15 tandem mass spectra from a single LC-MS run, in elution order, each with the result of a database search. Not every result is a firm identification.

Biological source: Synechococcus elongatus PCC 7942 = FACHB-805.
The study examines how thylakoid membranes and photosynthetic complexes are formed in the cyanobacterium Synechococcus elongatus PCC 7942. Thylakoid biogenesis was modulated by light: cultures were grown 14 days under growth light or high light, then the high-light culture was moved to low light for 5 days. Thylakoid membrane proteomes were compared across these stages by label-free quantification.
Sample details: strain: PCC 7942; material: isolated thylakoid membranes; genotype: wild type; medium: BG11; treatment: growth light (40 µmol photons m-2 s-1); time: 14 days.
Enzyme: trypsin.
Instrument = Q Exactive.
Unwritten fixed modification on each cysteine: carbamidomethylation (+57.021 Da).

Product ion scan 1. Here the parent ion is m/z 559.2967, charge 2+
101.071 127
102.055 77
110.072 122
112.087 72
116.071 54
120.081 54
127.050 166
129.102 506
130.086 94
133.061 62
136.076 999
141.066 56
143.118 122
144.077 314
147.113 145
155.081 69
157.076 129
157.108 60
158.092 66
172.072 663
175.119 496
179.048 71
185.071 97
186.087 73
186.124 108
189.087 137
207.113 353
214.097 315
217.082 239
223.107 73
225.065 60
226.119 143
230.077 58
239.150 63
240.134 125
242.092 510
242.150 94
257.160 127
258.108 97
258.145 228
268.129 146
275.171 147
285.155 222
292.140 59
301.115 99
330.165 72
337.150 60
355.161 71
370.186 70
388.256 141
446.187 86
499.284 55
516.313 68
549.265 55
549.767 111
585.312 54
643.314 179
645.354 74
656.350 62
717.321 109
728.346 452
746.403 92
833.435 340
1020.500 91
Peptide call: NGLSTEQLQK (prob. 0.99)
Theoretical neutral mass: 1116.5775 Da; Mass error: +1.2 ppm; Intensity explained: 36%; Neutral mass: 1116.579 Da
Explained peaks:
* 147.113 = y1
* 275.171 = y2
* 388.256 = y3
* 516.313 = y4
* 645.354 = y5
* 746.403 = y6
* 833.435 = y7
* 172.072 = b2
* 285.155 = b3
* 129.102 = y1-H2O
* 130.086 = y1-NH3
* 258.145 = y2-NH3
* 499.284 = y4-NH3
* 268.129 = b3-NH3
* 355.161 = b4-NH3
* 144.077 = a2
* 257.160 = a3
* 446.187 = int STEQ
* 101.071 = immonium Q
* 102.055 = immonium E

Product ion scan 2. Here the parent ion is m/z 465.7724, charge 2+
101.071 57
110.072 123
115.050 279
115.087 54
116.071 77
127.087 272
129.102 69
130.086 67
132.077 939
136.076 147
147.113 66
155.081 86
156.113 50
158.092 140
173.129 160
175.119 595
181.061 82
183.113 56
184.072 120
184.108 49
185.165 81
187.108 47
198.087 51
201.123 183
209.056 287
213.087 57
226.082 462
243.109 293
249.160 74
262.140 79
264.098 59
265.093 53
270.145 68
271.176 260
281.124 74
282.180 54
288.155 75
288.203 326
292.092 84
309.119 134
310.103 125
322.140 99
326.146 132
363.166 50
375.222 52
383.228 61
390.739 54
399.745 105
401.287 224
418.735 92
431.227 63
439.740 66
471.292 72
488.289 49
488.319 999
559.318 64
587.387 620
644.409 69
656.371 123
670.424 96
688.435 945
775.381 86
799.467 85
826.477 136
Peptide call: NQTVSLLR (prob. 0.99)
Theoretical neutral mass: 929.5294 Da; Mass error: +0.9 ppm; Intensity explained: 56%; Neutral mass: 929.530 Da
Explained peaks:
* 175.119 = y1
* 288.203 = y2
* 401.287 = y3
* 488.319 = y4
* 587.387 = y5
* 688.435 = y6
* 243.109 = b2
* 158.092 = y1-NH3
* 271.176 = y2-NH3
* 471.292 = y4-NH3
* 670.424 = y6-H2O
* 799.467 = y7-NH3
* 399.745 = y7-H2O++
* 226.082 = b2-NH3
* 326.146 = b3-H2O
* 173.129 = int TV-CO
* 183.113 = int TV-H2O
* 187.108 = int VS
* 201.123 = int TV
* 270.145 = int TVS-H2O
* 288.155 = int TVS
* 101.071 = immonium Q

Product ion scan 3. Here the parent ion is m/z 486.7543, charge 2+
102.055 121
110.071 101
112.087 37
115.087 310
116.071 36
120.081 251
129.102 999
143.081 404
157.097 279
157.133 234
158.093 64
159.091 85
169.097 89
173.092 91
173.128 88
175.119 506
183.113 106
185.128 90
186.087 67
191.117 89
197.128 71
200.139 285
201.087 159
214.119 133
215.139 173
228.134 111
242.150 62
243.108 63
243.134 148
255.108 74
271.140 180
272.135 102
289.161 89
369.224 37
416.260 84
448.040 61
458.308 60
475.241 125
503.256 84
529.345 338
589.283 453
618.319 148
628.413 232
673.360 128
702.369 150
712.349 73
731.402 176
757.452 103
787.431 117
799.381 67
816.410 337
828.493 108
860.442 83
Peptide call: GVNINWNR (prob. 0.99)
Theoretical neutral mass: 971.4937 Da; Mass error: +0.3 ppm; Intensity explained: 40%; Neutral mass: 971.494 Da
Explained peaks:
* 175.119 = y1
* 289.161 = y2
* 475.241 = y3
* 589.283 = y4
* 702.369 = y5
* 816.410 = y6
* 157.097 = b2
* 271.140 = b3
* 158.093 = y1-NH3
* 272.135 = y2-NH3
* 799.381 = y6-NH3
* 129.102 = a2
* 112.087 = immonium R-NH3
* 159.091 = immonium W

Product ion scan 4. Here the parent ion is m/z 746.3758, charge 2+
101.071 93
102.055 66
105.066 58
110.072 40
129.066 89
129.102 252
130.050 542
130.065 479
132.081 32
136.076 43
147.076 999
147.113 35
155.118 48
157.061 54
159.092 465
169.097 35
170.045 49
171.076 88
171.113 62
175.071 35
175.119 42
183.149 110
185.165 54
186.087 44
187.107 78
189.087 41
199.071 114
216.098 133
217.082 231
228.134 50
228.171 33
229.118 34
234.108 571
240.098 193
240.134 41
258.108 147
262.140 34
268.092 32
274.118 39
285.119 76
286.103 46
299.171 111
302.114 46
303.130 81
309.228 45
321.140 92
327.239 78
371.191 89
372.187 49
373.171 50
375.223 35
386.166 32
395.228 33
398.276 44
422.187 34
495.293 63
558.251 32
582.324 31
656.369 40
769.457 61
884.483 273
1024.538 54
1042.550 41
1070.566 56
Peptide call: KVVANSGLDWTSSQ (prob. 0.99)
Theoretical neutral mass: 1490.7365 Da; Mass error: +0.4 ppm; Intensity explained: 64%; Protein match: Phosphoribosylformylglycinamidine cyclo-ligase (purM, Q31PY7); Neutral mass: 1490.737 Da
Explained peaks:
* 147.076 = y1
* 234.108 = y2
* 321.140 = y3
* 422.187 = y4
* 228.171 = b2
* 327.239 = b3
* 398.276 = b4
* 656.369 = b7
* 769.457 = b8
* 884.483 = b9
* 1070.566 = b10
* 129.066 = y1-H2O
* 130.050 = y1-NH3
* 216.098 = y2-H2O
* 217.082 = y2-NH3
* 303.130 = y3-H2O
* 309.228 = b3-H2O
* 495.293 = b5-NH3
* 582.324 = b6-NH3
* 157.061 = int SS-H2O
* 171.076 = int TS-H2O
* 171.113 = int VA
* 175.071 = int SS
* 186.087 = int AN
* 189.087 = int TS
* 229.118 = int LD
* 274.118 = int DW-CO
* 302.114 = int DW
* 372.187 = int VANS
* 373.171 = int SGLD
* 101.071 = immonium Q
* 159.092 = immonium W

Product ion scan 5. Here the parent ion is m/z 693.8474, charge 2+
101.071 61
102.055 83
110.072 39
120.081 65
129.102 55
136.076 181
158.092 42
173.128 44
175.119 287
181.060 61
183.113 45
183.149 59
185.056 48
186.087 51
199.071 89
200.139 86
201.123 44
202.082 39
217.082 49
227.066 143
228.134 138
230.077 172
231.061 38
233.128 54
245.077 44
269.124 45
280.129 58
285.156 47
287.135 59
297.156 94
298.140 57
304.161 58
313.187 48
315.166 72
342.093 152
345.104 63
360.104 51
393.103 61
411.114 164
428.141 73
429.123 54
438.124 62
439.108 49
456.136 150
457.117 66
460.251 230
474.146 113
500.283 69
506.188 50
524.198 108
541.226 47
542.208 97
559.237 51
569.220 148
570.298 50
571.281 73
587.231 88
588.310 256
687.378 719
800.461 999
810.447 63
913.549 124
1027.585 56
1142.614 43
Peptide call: EDDNIIVQGVER (prob. 0.99)
Theoretical neutral mass: 1385.6787 Da; Mass error: +1.1 ppm; Intensity explained: 70%; Protein match: Phosphate-binding protein (Synpcc7942_2444, Q31KE5); Neutral mass: 1385.680 Da
Explained peaks:
* 175.119 = y1
* 304.161 = y2
* 460.251 = y4
* 588.310 = y5
* 687.378 = y6
* 800.461 = y7
* 913.549 = y8
* 1027.585 = y9
* 1142.614 = y10
* 245.077 = b2
* 360.104 = b3
* 474.146 = b4
* 587.231 = b5
* 158.092 = y1-NH3
* 287.135 = y2-NH3
* 570.298 = y5-H2O
* 571.281 = y5-NH3
* 227.066 = b2-H2O
* 342.093 = b3-H2O
* 456.136 = b4-H2O
* 457.117 = b4-NH3
* 569.220 = b5-H2O
* 102.055 = a1
* 217.082 = a2
* 559.237 = a5
* 186.087 = int QG
* 200.139 = int NI-CO
* 202.082 = int DN-CO
* 228.134 = int NI
* 230.077 = int DN
* 231.061 = int DD
* 285.156 = int VQG
* 345.104 = int DDN
* 101.071 = immonium Q

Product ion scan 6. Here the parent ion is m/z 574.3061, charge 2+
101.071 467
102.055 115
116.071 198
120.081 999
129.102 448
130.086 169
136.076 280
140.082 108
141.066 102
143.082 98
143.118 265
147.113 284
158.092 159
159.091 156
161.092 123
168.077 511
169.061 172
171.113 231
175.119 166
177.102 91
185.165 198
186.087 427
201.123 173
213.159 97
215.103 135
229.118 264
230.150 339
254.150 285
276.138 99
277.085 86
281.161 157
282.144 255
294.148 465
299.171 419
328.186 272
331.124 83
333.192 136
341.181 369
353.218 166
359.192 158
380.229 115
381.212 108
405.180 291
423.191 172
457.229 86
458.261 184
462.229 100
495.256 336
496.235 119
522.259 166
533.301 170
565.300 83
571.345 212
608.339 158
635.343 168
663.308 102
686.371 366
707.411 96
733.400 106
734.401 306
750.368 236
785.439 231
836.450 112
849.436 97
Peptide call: QGIVDLVEM(ox)K (prob. 0.99)
Theoretical neutral mass: 1146.5955 Da; Mass error: +1.9 ppm; Intensity explained: 70%; Protein match: Elongation factor G (fusA, Q31PV4); Neutral mass: 1146.598 Da
Explained peaks:
* 147.113 = y1
* 294.148 = y2
* 423.191 = y3
* 522.259 = y4
* 635.343 = y5
* 750.368 = y6
* 849.436 = y7
* 186.087 = b2
* 299.171 = b3
* 129.102 = y1-H2O
* 130.086 = y1-NH3
* 230.150 = y2-CH4SO
* 276.138 = y2-H2O
* 359.192 = y3-CH4SO
* 405.180 = y3-H2O
* 458.261 = y4-CH4SO
* 571.345 = y5-CH4SO
* 686.371 = y6-CH4SO
* 785.439 = y7-CH4SO
* 168.077 = b2-H2O
* 169.061 = b2-NH3
* 281.161 = b3-H2O
* 282.144 = b3-NH3
* 380.229 = b4-H2O
* 381.212 = b4-NH3
* 495.256 = b5-H2O
* 496.235 = b5-NH3
* 608.339 = b6-H2O
* 707.411 = b7-H2O
* 836.450 = b8-H2O
* 101.071 = a1
* 158.092 = a2
* 565.300 = prec-H2O++
* 143.118 = int GI-CO
* 171.113 = int GI
* 185.165 = int IV-CO
* 201.123 = int DL-CO
* 213.159 = int IV
* 215.103 = int VD
* 229.118 = int DL
* 277.085 = int EM(ox)
* 328.186 = int IVD
* 457.229 = int DLVE
* 102.055 = immonium E

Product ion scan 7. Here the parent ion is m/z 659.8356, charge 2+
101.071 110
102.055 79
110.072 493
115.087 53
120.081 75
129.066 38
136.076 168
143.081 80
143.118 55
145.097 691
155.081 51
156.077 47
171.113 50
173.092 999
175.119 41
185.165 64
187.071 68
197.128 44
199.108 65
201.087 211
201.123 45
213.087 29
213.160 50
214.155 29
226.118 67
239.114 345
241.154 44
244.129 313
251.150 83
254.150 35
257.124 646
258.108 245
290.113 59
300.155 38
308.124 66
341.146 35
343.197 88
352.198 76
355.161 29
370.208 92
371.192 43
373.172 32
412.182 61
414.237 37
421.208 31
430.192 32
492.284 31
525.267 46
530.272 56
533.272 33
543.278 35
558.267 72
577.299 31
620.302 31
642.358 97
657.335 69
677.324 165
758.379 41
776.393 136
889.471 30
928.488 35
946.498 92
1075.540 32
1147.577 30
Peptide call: TAAEGLVGSYIHT (prob. 0.99)
Theoretical neutral mass: 1317.6565 Da; Mass error: +0.1 ppm; Intensity explained: 84%; Protein match: Elongation factor Ts (tsf, Q31K58); Neutral mass: 1317.657 Da
Explained peaks:
* 257.124 = y2
* 370.208 = y3
* 533.272 = y4
* 620.302 = y5
* 677.324 = y6
* 776.393 = y7
* 889.471 = y8
* 946.498 = y9
* 1075.540 = y10
* 173.092 = b2
* 244.129 = b3
* 373.172 = b4
* 430.192 = b5
* 543.278 = b6
* 102.055 = y1-H2O
* 239.114 = y2-H2O
* 352.198 = y3-H2O
* 758.379 = y7-H2O
* 928.488 = y9-H2O
* 155.081 = b2-H2O
* 226.118 = b3-H2O
* 355.161 = b4-H2O
* 412.182 = b5-H2O
* 525.267 = b6-H2O
* 145.097 = a2
* 115.087 = int AA-CO
* 143.081 = int AA
* 143.118 = int GL-CO
* 171.113 = int GL
* 185.165 = int LV-CO
* 187.071 = int EG
* 201.087 = int AE
* 213.160 = int LV
* 251.150 = int IH
* 258.108 = int AEG
* 290.113 = int GSY-H2O
* 300.155 = int EGL
* 308.124 = int GSY
* 371.192 = int AEGL
* 421.208 = int GSYI
* 110.072 = immonium H
* 136.076 = immonium Y

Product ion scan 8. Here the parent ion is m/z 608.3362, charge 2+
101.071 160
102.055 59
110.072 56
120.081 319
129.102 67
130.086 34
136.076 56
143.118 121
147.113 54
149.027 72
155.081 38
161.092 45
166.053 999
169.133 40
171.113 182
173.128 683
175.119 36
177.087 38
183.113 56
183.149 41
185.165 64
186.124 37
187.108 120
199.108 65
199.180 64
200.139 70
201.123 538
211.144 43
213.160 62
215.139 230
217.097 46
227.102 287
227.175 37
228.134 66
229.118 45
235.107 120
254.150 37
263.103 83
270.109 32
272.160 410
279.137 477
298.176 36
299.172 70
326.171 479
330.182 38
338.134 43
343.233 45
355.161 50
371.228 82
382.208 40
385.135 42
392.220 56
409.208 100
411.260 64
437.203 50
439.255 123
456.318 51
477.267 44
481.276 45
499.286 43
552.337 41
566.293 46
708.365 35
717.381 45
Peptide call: TVAVQPEVILM(ox) (prob. 0.99)
Theoretical neutral mass: 1214.6581 Da; Mass error: -0.2 ppm; Intensity explained: 75%; Neutral mass: 1214.658 Da
Explained peaks:
* 166.053 = y1
* 279.137 = y2
* 392.220 = y3
* 717.381 = y6
* 201.123 = b2
* 272.160 = b3
* 371.228 = b4
* 499.286 = b5
* 215.139 = y2-CH4SO
* 183.113 = b2-H2O
* 254.150 = b3-H2O
* 481.276 = b5-H2O
* 173.128 = a2
* 343.233 = a4
* 143.118 = int VA-CO
* 171.113 = int VA
* 185.165 = int VI-CO
* 199.108 = int PE-CO
* 199.180 = int IL-CO
* 200.139 = int VQ-CO
* 213.160 = int VI
* 227.102 = int PE
* 227.175 = int IL
* 228.134 = int VQ
* 229.118 = int EV
* 299.172 = int AVQ
* 326.171 = int PEV
* 355.161 = int QPE
* 439.255 = int PEVI
* 552.337 = int PEVIL
* 101.071 = immonium Q
* 102.055 = immonium E

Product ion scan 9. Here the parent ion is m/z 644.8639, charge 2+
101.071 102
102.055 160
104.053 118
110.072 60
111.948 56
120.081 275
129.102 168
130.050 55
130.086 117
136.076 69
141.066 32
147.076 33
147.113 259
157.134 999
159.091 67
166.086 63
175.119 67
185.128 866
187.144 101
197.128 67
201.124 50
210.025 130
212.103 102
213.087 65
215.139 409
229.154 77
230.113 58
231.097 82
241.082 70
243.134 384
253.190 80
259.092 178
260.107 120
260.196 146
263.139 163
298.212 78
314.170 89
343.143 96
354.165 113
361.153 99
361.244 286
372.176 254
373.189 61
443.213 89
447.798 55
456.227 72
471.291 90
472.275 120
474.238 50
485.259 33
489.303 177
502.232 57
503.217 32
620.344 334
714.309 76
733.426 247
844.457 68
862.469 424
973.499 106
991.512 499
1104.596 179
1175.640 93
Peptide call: LAIEELMQTLK (prob. 0.99)
Theoretical neutral mass: 1287.7108 Da; Mass error: +1.9 ppm; Intensity explained: 84%; Neutral mass: 1287.713 Da
Explained peaks:
* 147.113 = y1
* 260.196 = y2
* 361.244 = y3
* 489.303 = y4
* 620.344 = y5
* 733.426 = y6
* 862.469 = y7
* 991.512 = y8
* 1104.596 = y9
* 1175.640 = y10
* 185.128 = b2
* 298.212 = b3
* 129.102 = y1-H2O
* 130.086 = y1-NH3
* 471.291 = y4-H2O
* 472.275 = y4-NH3
* 844.457 = y7-H2O
* 973.499 = y8-H2O
* 157.134 = a2
* 187.144 = int TL-CO
* 197.128 = int TL-H2O
* 212.103 = int QT-H2O
* 215.139 = int TL
* 230.113 = int QT
* 231.097 = int EE-CO
* 241.082 = int EE-H2O
* 243.134 = int IE
* 259.092 = int EE
* 260.107 = int MQ
* 314.170 = int AIE
* 343.143 = int MQT-H2O
* 354.165 = int IEE-H2O
* 361.153 = int MQT
* 372.176 = int IEE
* 373.189 = int LMQ
* 443.213 = int AIEE
* 474.238 = int LMQT
* 485.259 = int IEEL
* 502.232 = int ELMQ
* 503.217 = int EELM
* 101.071 = immonium Q
* 102.055 = immonium E
* 104.053 = immonium M

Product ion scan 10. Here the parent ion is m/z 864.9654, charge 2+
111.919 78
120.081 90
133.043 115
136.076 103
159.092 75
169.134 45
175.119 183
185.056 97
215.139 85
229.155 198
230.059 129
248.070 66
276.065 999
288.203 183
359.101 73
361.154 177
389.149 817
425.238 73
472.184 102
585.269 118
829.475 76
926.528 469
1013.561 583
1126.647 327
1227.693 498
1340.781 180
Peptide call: CDLLTISPGLLEELR (prob. 0.99)
Theoretical neutral mass: 1727.9128 Da; Mass error: +2.0 ppm; Intensity explained: 82%; Neutral mass: 1727.916 Da
Explained peaks:
* 175.119 = y1
* 288.203 = y2
* 829.475 = y7
* 926.528 = y8
* 1013.561 = y9
* 1126.647 = y10
* 1227.693 = y11
* 1340.781 = y12
* 276.065 = b2
* 389.149 = b3
* 585.269 = b5-H2O
* 133.043 = a1
* 248.070 = a2
* 361.154 = a3
* 215.139 = int LT

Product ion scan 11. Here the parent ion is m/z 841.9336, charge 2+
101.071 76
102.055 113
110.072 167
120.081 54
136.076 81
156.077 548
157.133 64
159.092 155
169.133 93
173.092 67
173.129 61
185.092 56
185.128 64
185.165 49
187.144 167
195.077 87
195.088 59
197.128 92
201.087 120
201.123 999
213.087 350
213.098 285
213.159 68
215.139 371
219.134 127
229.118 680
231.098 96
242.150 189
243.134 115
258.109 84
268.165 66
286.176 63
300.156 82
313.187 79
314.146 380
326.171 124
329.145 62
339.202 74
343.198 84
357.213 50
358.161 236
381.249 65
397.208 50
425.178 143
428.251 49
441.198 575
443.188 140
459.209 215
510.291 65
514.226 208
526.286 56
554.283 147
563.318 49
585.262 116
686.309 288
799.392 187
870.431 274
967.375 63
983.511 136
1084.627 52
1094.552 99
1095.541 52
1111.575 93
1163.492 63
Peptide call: DLETIQLAITAAETGH (prob. 0.99)
Theoretical neutral mass: 1681.8523 Da; Mass error: +0.2 ppm; Intensity explained: 82%; Neutral mass: 1681.853 Da
Explained peaks:
* 156.077 = y1
* 213.098 = y2
* 314.146 = y3
* 443.188 = y4
* 514.226 = y5
* 585.262 = y6
* 686.309 = y7
* 799.392 = y8
* 870.431 = y9
* 983.511 = y10
* 1111.575 = y11
* 229.118 = b2
* 358.161 = b3
* 459.209 = b4
* 195.088 = y2-H2O
* 425.178 = y4-H2O
* 1094.552 = y11-NH3
* 441.198 = b4-H2O
* 554.283 = b5-H2O
* 201.123 = a2
* 157.133 = int LA-CO
* 173.092 = int TA
* 185.128 = int LA
* 187.144 = int TI-CO
* 197.128 = int TI-H2O
* 201.087 = int AE
* 213.087 = int ET-H2O
* 215.139 = int TI
* 231.098 = int ET
* 242.150 = int IQ
* 243.134 = int LE
* 268.165 = int AIT-H2O
* 286.176 = int AIT
* 313.187 = int QLA
* 343.198 = int TIQ
* 357.213 = int AITA
* 101.071 = immonium Q
* 102.055 = immonium E
* 110.072 = immonium H

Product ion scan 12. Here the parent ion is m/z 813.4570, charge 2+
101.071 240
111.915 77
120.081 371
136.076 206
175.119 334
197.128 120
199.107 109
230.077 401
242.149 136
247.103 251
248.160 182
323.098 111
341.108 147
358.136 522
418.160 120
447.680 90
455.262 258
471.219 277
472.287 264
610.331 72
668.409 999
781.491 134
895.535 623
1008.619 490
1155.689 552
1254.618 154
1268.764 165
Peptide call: N(deam)NQLFINIPVPTVR (prob. 0.50); else NN(deam)QLFINIPVPTVR (prob. 0.45)
Same sequence; the site is what is uncertain.
Protein match: Secretion protein HlyD (Synpcc7942_2368, Q31KM1); Neutral mass: 1624.899 Da
Explained peaks (best match):
* 175.119 = y1
* 472.287 = y4
* 668.409 = y6
* 781.491 = y7
* 895.535 = y8
* 1008.619 = y9
* 1155.689 = y10
* 1268.764 = y11
* 230.077 = b2
* 358.136 = b3
* 471.219 = b4
* 455.262 = y4-NH3
* 341.108 = b3-NH3
* 197.128 = int PV
* 199.107 = int PT
* 242.149 = int QL
* 101.071 = immonium Q
* 120.081 = immonium F

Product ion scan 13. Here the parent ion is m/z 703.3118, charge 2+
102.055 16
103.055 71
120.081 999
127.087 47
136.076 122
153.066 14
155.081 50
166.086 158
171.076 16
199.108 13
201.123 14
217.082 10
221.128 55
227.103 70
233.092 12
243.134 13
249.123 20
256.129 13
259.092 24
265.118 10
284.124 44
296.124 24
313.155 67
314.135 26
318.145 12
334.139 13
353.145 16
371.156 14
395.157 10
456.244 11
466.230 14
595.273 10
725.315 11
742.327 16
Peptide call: GPESLEEYSTFF (prob. 0.99)
Theoretical neutral mass: 1404.6085 Da; Mass error: +0.4 ppm; Intensity explained: 91%; Neutral mass: 1404.609 Da
Explained peaks:
* 166.086 = y1
* 313.155 = y2
* 155.081 = b2
* 284.124 = b3
* 371.156 = b4
* 742.327 = b7
* 353.145 = b4-H2O
* 466.230 = b5-H2O
* 595.273 = b6-H2O
* 127.087 = a2
* 256.129 = a3
* 199.108 = int PE-CO
* 201.123 = int SL
* 217.082 = int ES
* 221.128 = int TF-CO
* 227.103 = int PE
* 243.134 = int LE
* 249.123 = int TF
* 259.092 = int EE
* 296.124 = int PES-H2O
* 314.135 = int PES
* 102.055 = immonium E
* 120.081 = immonium F
* 136.076 = immonium Y

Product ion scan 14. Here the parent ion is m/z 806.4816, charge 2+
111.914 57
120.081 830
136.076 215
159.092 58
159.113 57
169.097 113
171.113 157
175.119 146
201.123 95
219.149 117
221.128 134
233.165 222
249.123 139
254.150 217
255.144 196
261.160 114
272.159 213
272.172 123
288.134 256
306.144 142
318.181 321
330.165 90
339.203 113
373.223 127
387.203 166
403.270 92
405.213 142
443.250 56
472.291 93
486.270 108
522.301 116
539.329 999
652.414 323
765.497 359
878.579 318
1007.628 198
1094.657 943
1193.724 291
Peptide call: IGTFVSELLLPGLPR (prob. 0.99)
Theoretical neutral mass: 1610.9396 Da; Mass error: +5.6 ppm; Intensity explained: 76%; Protein match: Putative OxPP cycle protein OpcA (opcA, Q54709); Neutral mass: 1610.949 Da
Explained peaks:
* 175.119 = y1
* 272.172 = y2
* 539.329 = y5
* 652.414 = y6
* 765.497 = y7
* 878.579 = y8
* 1007.628 = y9
* 1094.657 = y10
* 1193.724 = y11
* 171.113 = b2
* 272.159 = b3
* 255.144 = y2-NH3
* 522.301 = y5-NH3
* 254.150 = b3-H2O
* 221.128 = int TF-CO
* 249.123 = int TF
* 288.134 = int GTF-H2O
* 306.144 = int GTF
* 330.165 = int SEL
* 405.213 = int GTFV
* 443.250 = int SELL
* 120.081 = immonium F

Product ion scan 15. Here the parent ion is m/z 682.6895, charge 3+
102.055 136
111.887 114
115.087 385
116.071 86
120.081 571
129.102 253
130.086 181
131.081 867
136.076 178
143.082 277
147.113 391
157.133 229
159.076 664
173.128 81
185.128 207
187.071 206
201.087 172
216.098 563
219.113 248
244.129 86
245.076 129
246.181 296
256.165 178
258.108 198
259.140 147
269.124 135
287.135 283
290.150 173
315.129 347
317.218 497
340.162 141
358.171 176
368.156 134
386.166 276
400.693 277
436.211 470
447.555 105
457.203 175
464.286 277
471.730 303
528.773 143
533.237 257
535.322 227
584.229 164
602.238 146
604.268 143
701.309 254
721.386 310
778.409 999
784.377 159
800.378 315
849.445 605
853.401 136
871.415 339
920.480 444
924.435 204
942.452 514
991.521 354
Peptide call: SAGAADEVVAAIAAAGGEAFAVK (prob. 0.99)
Theoretical neutral mass: 2045.0429 Da; Mass error: +1.8 ppm; Intensity explained: 82%; Protein match: 3-oxoacyl-[acyl-carrier-protein] reductase (Synpcc7942_0684, Q31QF3); Neutral mass: 2045.047 Da
Explained peaks:
* 147.113 = y1
* 246.181 = y2
* 317.218 = y3
* 464.286 = y4
* 535.322 = y5
* 721.386 = y7
* 778.409 = y8
* 849.445 = y9
* 920.480 = y10
* 991.521 = y11
* 159.076 = b2
* 216.098 = b3
* 287.135 = b4
* 358.171 = b5
* 602.238 = b7
* 701.309 = b8
* 800.378 = b9
* 871.415 = b10
* 942.452 = b11
* 129.102 = y1-H2O
* 130.086 = y1-NH3
* 269.124 = b4-H2O
* 340.162 = b5-H2O
* 584.229 = b7-H2O
* 853.401 = b10-H2O
* 924.435 = b11-H2O
* 131.081 = a2
* 259.140 = a4
* 115.087 = int AA-CO
* 143.082 = int AA
* 157.133 = int AI-CO
* 185.128 = int AI
* 187.071 = int AD
* 201.087 = int EA
* 219.113 = int AF
* 245.076 = int DE
* 256.165 = int AAI
* 258.108 = int AAD
* 290.150 = int AFA
* 315.129 = int GAAD
* 102.055 = immonium E
* 120.081 = immonium F